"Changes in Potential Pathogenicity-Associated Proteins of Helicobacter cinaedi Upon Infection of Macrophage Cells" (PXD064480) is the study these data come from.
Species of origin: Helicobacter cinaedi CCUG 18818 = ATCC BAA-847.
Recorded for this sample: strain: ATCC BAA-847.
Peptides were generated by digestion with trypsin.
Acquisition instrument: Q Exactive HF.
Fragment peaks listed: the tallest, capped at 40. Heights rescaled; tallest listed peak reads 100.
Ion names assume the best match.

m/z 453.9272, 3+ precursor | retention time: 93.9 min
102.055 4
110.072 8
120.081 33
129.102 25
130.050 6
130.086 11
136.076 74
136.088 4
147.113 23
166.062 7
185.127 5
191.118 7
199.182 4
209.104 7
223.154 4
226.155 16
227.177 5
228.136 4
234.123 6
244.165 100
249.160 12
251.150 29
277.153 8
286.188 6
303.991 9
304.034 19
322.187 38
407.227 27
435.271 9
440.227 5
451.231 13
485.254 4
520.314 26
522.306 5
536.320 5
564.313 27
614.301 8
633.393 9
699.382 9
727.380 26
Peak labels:
244.165: y2+
136.076: imm(Y)
322.187: b3+
251.150: b2+
564.313: b5+
407.227: y3+
520.314: y4+
727.380: b6+
129.102: y1-H2O+
147.113: y1+
226.155: y2-H2O+
451.231: internal HALE
249.160: internal YI-CO
130.086: y1-NH3+
435.271: b4+
699.382: a6+
633.393: y5+
110.072: imm(H)
277.153: internal YI
209.104: internal HA
185.127: internal AL
227.177: internal IL
536.320: a5+
199.182: internal IL-CO
102.055: imm(E)
223.154: a2+
Candidate sequences:
1. IHALEYILYPK - 99%
Mods: none | Chemical formula: C67H102N14O16 | Precursor mass error: -0.0 ppm | Share of listed intensity explained: 81% | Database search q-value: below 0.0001 | Observed mass: 1358.760 Da | Order taken from the database: I1-H2